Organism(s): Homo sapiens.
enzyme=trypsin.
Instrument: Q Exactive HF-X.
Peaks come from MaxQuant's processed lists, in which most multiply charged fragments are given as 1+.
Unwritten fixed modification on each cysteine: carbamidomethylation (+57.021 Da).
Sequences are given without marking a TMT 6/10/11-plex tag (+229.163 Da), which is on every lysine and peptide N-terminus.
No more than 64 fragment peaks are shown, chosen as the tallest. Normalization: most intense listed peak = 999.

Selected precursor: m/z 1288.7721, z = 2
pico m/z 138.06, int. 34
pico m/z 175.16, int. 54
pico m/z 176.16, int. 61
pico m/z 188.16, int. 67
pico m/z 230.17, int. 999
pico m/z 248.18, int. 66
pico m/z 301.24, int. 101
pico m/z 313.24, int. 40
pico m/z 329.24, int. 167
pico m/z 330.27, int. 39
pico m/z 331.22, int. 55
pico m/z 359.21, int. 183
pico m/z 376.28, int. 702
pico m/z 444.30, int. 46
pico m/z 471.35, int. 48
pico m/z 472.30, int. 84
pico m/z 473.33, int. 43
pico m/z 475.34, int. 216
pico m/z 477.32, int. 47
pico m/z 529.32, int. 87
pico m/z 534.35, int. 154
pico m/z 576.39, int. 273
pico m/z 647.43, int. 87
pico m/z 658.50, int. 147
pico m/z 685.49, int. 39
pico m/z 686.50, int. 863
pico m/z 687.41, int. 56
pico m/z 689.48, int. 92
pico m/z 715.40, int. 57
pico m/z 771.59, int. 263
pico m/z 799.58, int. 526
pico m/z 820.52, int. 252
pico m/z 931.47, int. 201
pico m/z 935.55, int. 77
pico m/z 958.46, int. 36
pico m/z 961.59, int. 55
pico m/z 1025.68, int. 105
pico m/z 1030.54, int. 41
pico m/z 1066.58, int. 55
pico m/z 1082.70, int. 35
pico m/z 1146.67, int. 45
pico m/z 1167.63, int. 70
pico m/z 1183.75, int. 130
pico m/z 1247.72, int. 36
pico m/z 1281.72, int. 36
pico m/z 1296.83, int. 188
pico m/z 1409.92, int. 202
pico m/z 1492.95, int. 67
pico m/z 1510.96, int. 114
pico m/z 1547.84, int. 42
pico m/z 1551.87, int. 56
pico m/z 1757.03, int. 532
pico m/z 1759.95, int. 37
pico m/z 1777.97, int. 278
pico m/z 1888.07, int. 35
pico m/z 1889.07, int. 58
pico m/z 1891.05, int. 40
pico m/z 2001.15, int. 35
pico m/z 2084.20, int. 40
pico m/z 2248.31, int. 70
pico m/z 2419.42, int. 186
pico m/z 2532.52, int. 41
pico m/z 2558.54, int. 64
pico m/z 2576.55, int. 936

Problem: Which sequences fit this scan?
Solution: VKIPEGTILTMDMLTVK
Match confidence: 0.99
Runners-up: none in contention

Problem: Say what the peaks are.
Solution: 230.17: whole tag, 301.24: a1, 329.24: b1, 376.28: y1, 471.35: KI internal, 475.34: y2, 576.39: y3, 658.50: a2, 686.50: b2, 689.48: y4, 771.59: a3, 799.58: b3, 820.52: y5, 935.55: y6, 1025.68: b5, 1066.58: y7, 1082.70: b6, 1167.63: y8, 1183.75: b7, 1296.83: b8, 1409.92: b9, 1492.95: b10-H2O, 1510.96: b10, 1551.87: y12, 1757.03: b12, 1759.95: y14-H2O, 1777.97: y14, 1888.07: b13, 1889.07: b13 M+1, 1891.05: y15, 2001.15: b14, 2084.20: b15-H2O, 2248.31: y16, 2576.55: prec

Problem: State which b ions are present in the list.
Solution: b1, b2, b3, b5, b6, b7, b8, b9, b10, b12, b13 and b14.